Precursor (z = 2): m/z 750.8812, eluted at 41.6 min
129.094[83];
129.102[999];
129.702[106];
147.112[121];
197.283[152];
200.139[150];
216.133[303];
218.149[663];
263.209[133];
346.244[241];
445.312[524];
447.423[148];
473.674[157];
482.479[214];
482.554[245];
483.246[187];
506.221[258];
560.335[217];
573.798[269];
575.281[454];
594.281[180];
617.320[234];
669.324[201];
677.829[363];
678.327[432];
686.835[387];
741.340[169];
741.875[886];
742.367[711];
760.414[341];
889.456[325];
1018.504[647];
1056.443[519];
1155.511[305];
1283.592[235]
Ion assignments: 129.102 [y(1)-H2O], 147.112 [y(1)], 200.139 [y(2)-H2O], 216.133 [int(SK)], 218.149 [y(2)], 346.244 [y(3)], 445.312 [y(4)], 560.335 [y(5)], 573.798 [y(10)^2], 594.281 [b(6)-H2O], 617.320 [y(11)^2], 677.829 [b(13)^2], 678.327 [b(13)^2+i], 741.340 [b(7)], 741.875 [parent-H2O^2], 742.367 [parent-NH3^2], 760.414 [y(7)], 889.456 [y(8)], 1018.504 [y(9)], 1056.443 [b(10)], 1155.511 [b(11)], 1283.592 [b(12)]
Sequences that fit: {"(-17.03)-QGVSKEEAEDVKAK": "99%"}
Modified residues: cyclisation to pyroglutamate on the N-terminus
Precursor mass error: +0.7 ppm
Intensity explained: 76%
Backbone bonds with an ion: 10 of 13
Protein match: Large ribosomal subunit protein bL12 (rplL, A0ABV1D9S3)
Residues: 100-113
Protein's organism: Enterocloster hominis
Order taken from the database: Q1-V3, A8-E9

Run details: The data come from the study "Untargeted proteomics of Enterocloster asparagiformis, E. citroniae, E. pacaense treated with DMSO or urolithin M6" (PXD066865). The sample: material: cell lysate; treatment: vehicle (DMSO); time: 4 h. Peptides were produced with trypsin as the protease. The instrument in this experiment was Orbitrap Fusion.